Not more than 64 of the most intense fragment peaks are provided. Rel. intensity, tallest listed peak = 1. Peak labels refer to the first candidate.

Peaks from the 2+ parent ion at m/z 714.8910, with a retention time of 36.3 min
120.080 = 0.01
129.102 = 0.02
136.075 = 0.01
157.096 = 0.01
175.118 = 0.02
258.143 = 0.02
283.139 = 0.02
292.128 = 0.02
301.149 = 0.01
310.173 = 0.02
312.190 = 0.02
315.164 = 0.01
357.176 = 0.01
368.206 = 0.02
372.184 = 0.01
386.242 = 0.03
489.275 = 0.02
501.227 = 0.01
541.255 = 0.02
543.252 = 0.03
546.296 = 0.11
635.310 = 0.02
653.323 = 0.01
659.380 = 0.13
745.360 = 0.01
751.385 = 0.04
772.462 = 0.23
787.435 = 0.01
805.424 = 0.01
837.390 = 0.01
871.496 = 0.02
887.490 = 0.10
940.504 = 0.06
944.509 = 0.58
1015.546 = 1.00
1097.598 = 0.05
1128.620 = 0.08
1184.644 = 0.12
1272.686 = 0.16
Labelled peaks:
175.118 y1 +R
489.275 y4 +SQV
546.296 y5 +G
659.380 y6 +L
772.462 y7 +I
887.490 y8 +D
944.509 y9 +G
1015.546 y10 +A
1128.620 y11 +I
1272.686 y13 +SG
157.096 b2 +GV
301.149 b4 +SG
940.504 b11
283.139 b4-18
129.102 a2
258.143 internal-SGI
315.164 internal-SQV
357.176 internal-IAGD
372.184 internal-GSQV
Proposed peptide: GVSGIAGDILGSQVR (99%)
Elemental formula: C60H105N19O21 | Order taken from the database: G1-V2, S3-G4, S12-V14

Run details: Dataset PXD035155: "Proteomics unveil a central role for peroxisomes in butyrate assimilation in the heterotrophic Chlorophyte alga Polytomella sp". Material from Polytomella sp. SAG 198.80 was analysed. Sample details: strain: SAG 198.80; material: cells; medium: HAP medium with acetate (1 gC/L); time: exponential growth phase. Cleaved with trypsin. Run on Q Exactive HF.